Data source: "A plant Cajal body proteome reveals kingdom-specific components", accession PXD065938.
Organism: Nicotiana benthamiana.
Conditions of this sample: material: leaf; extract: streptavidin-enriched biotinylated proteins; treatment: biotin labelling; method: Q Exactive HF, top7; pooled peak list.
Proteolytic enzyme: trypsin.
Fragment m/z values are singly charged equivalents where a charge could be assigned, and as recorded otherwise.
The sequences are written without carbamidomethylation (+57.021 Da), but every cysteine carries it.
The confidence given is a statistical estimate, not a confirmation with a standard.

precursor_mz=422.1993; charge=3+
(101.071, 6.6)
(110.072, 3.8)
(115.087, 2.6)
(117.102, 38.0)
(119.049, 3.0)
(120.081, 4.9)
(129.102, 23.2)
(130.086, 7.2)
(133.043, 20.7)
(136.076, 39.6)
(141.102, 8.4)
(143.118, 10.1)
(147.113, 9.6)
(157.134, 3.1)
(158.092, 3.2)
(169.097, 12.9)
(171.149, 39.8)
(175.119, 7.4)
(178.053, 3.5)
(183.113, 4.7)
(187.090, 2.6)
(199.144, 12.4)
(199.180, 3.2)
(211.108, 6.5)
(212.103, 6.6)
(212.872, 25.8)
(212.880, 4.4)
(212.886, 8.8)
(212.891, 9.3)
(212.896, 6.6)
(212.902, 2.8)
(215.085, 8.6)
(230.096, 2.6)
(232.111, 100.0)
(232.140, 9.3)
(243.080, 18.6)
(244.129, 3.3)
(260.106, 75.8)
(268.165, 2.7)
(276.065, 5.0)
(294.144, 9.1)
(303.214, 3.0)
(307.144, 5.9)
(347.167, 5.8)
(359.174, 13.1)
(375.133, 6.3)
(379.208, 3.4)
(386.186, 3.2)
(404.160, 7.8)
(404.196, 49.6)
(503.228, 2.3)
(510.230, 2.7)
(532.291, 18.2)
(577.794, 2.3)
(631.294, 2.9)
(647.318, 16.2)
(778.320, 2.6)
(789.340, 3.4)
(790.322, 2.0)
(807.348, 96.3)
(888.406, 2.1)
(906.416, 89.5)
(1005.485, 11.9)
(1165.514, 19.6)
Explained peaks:
y1+: 147.113
y2+: 307.144
y3+: 404.196
y4+: 532.291
y5+: 647.318
y6+: 807.348
y7+: 906.416
y8+: 1005.485
y9+: 1165.514
b2+: 260.106
b3+: 359.174
y1-H2O+: 129.102
y1-NH3+: 130.086
y3-H2O+: 386.186
y6-H2O+: 789.340
y6-NH3+: 790.322
y7-H2O+: 888.406
a2+: 232.111
VV-CO internal: 171.149
VV internal: 199.144
DK internal: 244.129
CD internal: 276.065
VCD internal: 375.133
CDK internal: 404.160
VCDK internal: 503.228
C(cam) immonium: 133.043
Peptide: VCVVCDKPCK
Posterior probability: 99%
Modified residues: only the fixed ones
Elemental formula: C51H89N15O16S3
Precursor mass error: -1.0 ppm
Cleavages seen: 9 of 9
Precursor neutral mass: 1263.576 Da
Order taken from the database: none